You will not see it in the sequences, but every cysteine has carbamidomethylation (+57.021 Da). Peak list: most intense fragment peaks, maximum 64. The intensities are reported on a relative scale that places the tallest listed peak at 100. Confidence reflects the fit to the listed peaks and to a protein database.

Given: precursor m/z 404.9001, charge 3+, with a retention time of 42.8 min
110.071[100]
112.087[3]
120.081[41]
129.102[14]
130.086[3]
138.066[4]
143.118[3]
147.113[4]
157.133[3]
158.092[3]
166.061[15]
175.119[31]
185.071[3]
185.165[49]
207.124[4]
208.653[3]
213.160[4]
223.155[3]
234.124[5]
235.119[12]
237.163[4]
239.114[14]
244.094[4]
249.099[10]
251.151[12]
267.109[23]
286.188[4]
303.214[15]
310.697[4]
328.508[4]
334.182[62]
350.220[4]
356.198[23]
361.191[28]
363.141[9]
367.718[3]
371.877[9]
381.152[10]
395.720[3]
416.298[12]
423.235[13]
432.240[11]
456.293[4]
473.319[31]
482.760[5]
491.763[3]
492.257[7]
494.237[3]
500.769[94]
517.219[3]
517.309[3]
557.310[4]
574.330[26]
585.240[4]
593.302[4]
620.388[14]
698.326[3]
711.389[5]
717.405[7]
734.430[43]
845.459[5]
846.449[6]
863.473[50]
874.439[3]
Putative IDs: {"VIHENFGLKR": "99%"}
Mass error: +0.8 ppm
Matched intensity: 80%
Bond coverage: 9 of 9
Observed mass: 1211.678 Da
Order not shown by the fragments: none
Assigned peaks: 175.119 is y1, 303.214 is y2, 416.298 is y3, 208.653 is y3^2, 473.319 is y4, 237.163 is y4^2, 620.388 is y5, 310.697 is y5^2, 734.430 is y6, 367.718 is y6^2, 863.473 is y7, 432.240 is y7^2, 500.769 is y8^2, 334.182 is y8^3, 557.310 is y9^2, 371.877 is y9^3, 213.160 is b2, 350.220 is b3, 593.302 is b5, 158.092 is y1-17, 286.188 is y2-17, 456.293 is y4-17, 717.405 is y6-17, 845.459 is y7-18, 846.449 is y7-17, 423.235 is y7-18^2, 491.763 is y8-18^2, 492.257 is y8-17^2, 185.165 is a2, 223.155 is IH-28 internal, 239.114 is HE-28 internal, 244.094 is EN internal, 249.099 is HE-18 internal, 251.151 is IH internal, 267.109 is HE internal, 363.141 is HEN-18 internal, 381.152 is HEN internal, 494.237 is IHEN internal, 110.071 is immonium H, 112.087 is immonium R-17, 120.081 is immonium F

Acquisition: Cleavage enzyme: trypsin. Note that the data were acquired on Orbitrap Exploris 480 with HCD fragmentation.